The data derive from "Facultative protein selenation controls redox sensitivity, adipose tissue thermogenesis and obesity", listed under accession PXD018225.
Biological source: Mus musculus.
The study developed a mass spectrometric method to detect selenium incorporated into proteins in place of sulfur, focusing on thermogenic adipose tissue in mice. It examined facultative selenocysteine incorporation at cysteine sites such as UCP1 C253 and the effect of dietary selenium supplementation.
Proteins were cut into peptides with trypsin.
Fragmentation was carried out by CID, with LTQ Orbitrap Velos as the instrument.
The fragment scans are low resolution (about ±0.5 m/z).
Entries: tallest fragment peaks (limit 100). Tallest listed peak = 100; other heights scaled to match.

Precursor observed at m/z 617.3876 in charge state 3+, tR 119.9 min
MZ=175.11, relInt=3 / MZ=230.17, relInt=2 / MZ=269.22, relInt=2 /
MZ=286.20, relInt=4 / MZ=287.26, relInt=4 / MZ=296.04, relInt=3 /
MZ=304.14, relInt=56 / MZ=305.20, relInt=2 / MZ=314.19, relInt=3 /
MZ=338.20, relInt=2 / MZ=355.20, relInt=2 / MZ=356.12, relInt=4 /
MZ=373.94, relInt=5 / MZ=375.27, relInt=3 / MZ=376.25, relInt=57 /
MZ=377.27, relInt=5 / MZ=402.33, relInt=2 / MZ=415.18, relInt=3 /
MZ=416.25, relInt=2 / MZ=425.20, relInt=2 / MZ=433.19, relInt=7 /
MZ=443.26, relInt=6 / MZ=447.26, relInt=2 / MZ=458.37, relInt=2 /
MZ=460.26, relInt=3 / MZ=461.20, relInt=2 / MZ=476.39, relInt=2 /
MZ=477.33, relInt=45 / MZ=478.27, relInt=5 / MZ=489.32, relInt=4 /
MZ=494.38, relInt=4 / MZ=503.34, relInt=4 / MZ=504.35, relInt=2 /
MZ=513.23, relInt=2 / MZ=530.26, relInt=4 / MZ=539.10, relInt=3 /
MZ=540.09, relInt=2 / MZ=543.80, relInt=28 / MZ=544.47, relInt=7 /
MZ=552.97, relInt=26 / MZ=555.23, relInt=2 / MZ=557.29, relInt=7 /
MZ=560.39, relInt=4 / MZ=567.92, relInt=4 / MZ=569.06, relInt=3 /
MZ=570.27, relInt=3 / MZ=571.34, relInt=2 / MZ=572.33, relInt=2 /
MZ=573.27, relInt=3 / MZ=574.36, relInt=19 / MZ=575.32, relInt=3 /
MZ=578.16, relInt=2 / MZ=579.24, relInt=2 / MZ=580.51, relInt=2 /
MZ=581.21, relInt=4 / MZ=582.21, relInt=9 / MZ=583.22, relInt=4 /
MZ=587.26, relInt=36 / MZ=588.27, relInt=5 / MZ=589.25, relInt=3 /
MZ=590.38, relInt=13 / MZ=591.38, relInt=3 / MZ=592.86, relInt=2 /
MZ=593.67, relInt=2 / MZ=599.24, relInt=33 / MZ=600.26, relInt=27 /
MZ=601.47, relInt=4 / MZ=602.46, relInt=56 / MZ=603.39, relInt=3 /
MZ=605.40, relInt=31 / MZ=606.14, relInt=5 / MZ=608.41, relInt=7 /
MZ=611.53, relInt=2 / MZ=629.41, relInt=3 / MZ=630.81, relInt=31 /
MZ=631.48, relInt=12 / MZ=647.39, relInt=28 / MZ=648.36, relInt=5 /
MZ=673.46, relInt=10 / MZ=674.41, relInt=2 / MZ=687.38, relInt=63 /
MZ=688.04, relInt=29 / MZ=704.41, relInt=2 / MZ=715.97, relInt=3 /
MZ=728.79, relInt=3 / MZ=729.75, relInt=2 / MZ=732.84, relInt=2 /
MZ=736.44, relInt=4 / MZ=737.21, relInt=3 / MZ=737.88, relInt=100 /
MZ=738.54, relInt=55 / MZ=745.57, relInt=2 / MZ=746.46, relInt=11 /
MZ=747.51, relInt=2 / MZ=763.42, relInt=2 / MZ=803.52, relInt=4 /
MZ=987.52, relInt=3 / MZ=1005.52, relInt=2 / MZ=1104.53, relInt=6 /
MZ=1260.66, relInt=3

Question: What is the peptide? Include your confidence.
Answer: (+229.16)-TFLLVDSVVGITK(+229.16) (very high)

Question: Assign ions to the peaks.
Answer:
376.25	y(1)
377.27	y(1) isotope
477.33	y(2)
503.34	b(7)++
543.80	b(8)-H2O++
552.97	b(8)++
572.33	y(3)-H2O
590.38	y(3)
602.46	b(9)++
629.41	y(4)-H2O
630.81	b(10)++ or y(10)++
647.39	y(4)
648.36	y(4) isotope
687.38	b(11)++ or y(11)++
704.41	b(4)
737.88	b(12)++
746.46	y(5)
747.51	y(5) isotope
803.52	b(5)
987.52	b(7)-H2O
1005.52	b(7)
1104.53	b(8)
1260.66	b(10)

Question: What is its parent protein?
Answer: GTP-binding protein 8 (Gtpbp8, Q9CY28), residues 194 to 206.

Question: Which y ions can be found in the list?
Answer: y1, y2, y3, y4 and y5.

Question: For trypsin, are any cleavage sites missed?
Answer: There are none.

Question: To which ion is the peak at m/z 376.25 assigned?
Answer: The ion y(1) gives the peak at m/z 376.25; it corresponds to the last residue (K), charge 1+.